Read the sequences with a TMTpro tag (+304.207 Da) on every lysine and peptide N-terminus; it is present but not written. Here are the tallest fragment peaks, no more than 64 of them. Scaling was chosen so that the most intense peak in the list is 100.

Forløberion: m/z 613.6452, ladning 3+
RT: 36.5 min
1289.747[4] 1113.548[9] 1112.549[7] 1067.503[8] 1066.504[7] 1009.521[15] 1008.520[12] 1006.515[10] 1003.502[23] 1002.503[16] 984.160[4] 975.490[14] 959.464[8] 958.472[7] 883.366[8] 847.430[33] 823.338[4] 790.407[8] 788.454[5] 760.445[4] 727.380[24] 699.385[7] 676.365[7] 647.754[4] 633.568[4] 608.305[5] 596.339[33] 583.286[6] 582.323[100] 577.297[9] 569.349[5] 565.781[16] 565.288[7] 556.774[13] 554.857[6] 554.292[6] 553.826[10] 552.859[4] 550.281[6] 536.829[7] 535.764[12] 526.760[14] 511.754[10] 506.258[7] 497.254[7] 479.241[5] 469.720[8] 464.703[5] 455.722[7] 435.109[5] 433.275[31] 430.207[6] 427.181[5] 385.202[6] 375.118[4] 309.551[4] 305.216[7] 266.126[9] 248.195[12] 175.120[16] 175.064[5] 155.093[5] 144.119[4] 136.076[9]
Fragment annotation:
y1	175.120
y4	506.258
y5	577.297
y6	676.365
y7	790.407
y8	847.430
y9	975.490
y10	1112.549
y10^2	556.774
b1	433.275
b2	596.339
b3	727.380
y9-18^2	479.241
a3	699.385
immonium Y	136.076
whole tag	305.216
y10 M+1	1113.548
Top candidate: QYMHQGNVAETTR
Confidence: 99%
Mods: only the fixed ones
Monoisotopic mass: 1837.9066 Da
Error: +3.9 ppm
Explained intensity: 35%
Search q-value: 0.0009
Taxon: Mus musculus
Neutral mass: 1837.914 Da
Order not shown by the fragments: E10-T12

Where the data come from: Sample organism: Mus musculus. Digest: trypsin. MS instrument: Orbitrap Exploris 480 | fragmentation: HCD.